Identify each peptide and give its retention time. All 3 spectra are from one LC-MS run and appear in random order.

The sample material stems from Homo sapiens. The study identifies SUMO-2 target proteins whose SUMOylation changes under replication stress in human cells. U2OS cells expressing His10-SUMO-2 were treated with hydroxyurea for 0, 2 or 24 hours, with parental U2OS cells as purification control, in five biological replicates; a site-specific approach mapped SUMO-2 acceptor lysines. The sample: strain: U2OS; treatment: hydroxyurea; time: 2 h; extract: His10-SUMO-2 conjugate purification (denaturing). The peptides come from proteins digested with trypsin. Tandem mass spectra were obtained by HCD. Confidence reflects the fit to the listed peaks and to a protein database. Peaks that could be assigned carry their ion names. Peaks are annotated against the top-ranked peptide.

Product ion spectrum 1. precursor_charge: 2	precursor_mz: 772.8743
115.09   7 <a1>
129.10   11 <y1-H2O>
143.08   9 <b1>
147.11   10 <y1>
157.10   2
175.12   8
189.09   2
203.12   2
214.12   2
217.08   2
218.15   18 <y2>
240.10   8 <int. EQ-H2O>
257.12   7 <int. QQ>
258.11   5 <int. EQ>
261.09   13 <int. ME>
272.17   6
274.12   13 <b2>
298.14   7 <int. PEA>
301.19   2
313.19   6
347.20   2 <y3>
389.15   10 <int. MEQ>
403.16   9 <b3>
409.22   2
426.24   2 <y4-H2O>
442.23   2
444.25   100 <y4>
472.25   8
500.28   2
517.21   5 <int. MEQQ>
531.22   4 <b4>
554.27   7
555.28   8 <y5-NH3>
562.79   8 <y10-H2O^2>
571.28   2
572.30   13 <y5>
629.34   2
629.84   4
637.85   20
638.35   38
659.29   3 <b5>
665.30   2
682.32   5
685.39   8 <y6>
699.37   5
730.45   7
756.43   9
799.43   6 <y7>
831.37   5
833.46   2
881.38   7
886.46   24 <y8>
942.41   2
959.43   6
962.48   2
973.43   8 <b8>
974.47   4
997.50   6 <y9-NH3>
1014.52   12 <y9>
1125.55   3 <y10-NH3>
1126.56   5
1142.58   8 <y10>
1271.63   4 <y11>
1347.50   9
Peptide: [Carbamyl]-VMEQQSNLQPEAK (confident)
Recorded at 52.1 min

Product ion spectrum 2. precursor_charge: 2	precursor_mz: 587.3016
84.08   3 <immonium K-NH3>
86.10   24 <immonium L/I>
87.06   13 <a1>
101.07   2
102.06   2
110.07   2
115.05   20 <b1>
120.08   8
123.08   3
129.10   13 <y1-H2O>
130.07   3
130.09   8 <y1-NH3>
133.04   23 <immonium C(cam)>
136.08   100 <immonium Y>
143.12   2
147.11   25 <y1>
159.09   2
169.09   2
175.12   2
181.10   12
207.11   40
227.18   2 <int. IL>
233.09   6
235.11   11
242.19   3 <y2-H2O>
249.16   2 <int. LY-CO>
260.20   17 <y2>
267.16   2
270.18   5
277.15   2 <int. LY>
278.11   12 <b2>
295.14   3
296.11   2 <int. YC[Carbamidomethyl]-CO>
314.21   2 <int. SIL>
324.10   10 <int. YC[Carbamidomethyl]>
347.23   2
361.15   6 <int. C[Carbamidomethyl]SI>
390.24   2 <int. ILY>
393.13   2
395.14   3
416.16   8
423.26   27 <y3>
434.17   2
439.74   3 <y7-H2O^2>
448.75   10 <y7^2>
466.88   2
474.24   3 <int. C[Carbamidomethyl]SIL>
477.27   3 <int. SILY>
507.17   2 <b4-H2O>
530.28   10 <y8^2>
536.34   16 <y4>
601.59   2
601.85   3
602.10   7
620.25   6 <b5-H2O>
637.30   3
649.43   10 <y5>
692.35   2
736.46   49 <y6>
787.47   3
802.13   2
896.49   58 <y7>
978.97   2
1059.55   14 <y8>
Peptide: [Carbamyl]-AYC[Carbamidomethyl]SILYLK (confident)
Recorded at 98.4 min

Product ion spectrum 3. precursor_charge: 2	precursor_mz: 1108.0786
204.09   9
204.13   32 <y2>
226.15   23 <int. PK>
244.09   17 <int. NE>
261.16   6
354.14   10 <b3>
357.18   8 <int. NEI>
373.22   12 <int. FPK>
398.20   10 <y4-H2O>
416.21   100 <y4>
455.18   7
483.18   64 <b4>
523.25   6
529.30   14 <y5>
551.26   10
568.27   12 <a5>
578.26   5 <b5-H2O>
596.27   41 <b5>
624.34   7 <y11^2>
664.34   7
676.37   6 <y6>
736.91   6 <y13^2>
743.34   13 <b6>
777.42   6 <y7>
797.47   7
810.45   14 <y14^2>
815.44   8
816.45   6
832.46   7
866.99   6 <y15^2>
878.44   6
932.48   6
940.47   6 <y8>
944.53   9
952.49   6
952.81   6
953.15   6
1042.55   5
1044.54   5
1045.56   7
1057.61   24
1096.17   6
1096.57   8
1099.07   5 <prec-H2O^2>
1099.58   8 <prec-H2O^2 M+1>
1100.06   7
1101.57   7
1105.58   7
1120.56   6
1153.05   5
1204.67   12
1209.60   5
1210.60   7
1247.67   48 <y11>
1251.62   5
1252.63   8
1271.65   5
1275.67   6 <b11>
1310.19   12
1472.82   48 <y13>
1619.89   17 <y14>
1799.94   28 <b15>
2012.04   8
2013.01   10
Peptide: [Gln->pyro-Glu]-QQNEIFPKPPLYTFLPDGK (confident)
Recorded at 109.0 min